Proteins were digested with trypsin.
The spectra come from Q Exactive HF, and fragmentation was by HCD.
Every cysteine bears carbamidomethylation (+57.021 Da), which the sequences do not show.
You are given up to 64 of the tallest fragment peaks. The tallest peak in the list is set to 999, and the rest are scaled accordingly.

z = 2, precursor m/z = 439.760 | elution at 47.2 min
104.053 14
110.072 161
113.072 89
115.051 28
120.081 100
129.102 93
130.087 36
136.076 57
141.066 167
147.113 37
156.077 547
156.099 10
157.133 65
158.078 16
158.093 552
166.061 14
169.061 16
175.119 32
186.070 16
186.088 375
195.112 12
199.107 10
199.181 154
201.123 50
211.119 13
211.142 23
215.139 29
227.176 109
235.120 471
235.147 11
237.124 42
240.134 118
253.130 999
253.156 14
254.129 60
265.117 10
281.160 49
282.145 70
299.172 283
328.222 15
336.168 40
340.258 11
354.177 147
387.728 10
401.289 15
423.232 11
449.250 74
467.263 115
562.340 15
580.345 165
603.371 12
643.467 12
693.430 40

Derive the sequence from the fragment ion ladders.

The precursor ion (m/z 439.760, charge 2+) has a neutral mass of 877.505 Da.

y ladder, read from the C-terminal end, beginning with water plus a proton (19.018):
y1 156.077: +137.059 = H
y2 253.130: +97.053 = P
y3 354.177: +101.047 = T
y4 467.263: +113.086 = L/I
y5 580.345: +113.082 = L/I
y6 693.430: +113.085 = L/I
Gap from the last y ion to MH+: 185.08 = tentatively A + N, or G + Q, order unknown

b series, N-terminal end first, starting from the mass of a proton (1.007):
b2 186.088: +185.081 = tentatively A + N, or G + Q, order unknown
b3 299.172: +113.084 = L/I

Reading, N- to C-terminus: <185.081>LLLTPH (unresolved stretches are given as masses). Leu and Ile weigh the same, so both are written L.

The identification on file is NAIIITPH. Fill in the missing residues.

The gap of 185.081 is NA, calculated 185.080.
Its calculated mass is 877.502 Da, and the precursor gives 877.505.

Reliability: 99%
What each peak is: 110.072 H immonium | 156.077 y1 | 158.093 a2 | 169.061 b2-NH3 | 186.088 b2 | 199.107 internal-TP | 199.181 internal-II-CO | 215.139 internal-IT | 227.176 internal-II | 235.120 y2-H2O | 253.130 y2 | 281.160 b3-H2O | 282.145 b3-NH3 | 299.172 b3 | 328.222 internal-IIT | 336.168 y3-H2O | 340.258 internal-III | 354.177 y3 | 449.250 y4-H2O | 467.263 y4 | 562.340 y5-H2O | 580.345 y5 | 693.430 y6